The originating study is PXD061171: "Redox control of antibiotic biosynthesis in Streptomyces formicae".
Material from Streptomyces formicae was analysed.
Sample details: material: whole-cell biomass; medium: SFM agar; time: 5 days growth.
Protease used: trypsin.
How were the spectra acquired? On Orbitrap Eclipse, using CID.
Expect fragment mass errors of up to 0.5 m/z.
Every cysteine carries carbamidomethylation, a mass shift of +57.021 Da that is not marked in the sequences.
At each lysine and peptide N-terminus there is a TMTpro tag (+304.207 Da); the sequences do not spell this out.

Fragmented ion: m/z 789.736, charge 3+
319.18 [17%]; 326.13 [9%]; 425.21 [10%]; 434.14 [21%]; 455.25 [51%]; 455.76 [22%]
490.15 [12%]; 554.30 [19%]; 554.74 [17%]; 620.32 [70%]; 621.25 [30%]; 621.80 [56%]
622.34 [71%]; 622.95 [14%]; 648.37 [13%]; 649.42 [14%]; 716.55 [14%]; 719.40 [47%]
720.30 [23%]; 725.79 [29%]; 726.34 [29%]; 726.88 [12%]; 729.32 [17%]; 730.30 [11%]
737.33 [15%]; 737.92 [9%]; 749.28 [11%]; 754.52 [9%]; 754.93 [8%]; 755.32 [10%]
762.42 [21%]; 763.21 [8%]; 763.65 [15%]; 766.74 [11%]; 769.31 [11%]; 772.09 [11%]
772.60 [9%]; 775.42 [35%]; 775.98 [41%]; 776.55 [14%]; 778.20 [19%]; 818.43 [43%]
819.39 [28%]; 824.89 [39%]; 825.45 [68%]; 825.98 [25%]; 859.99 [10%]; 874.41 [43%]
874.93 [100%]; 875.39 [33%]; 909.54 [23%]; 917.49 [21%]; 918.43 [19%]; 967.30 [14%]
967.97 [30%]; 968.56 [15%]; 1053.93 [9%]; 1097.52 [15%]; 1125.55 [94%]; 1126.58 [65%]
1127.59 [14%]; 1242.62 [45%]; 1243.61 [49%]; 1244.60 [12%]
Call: SQGANFSEPDIVVVWDGSR 99%
Chemical formula: C98[13C]7H160N26[15N]2O34 | Calculated mass: 2366.1827 Da | Intensity explained: 50% | Source protein: FtsK/SpoIIIE family protein, putative EssC component of Type VII secretion system (KY5_4642c, A0A291QD03) | Organism: Streptomyces formicae | Precursor neutral mass: 2366.186 Da | Residues whose order the peaks leave open: S1-A4, S7-E8, P9-I11, G17-R19
What each peak is:
mz,ion
319.18,y3
434.14,y4
620.32,y5
621.25,y5 isotope
621.80,y11^2+
648.37,b4
719.40,y6
720.30,y6 isotope
725.79,b11^2+
762.42,b5
775.42,b12^2+
818.43,y7
819.39,y7 isotope
824.89,b13^2+
874.93,b14^2+
909.54,b6
917.49,y8
968.56,a7
1097.52,b18^2+ or a8
1125.55,b8
1126.58,b8 isotope
1242.62,y11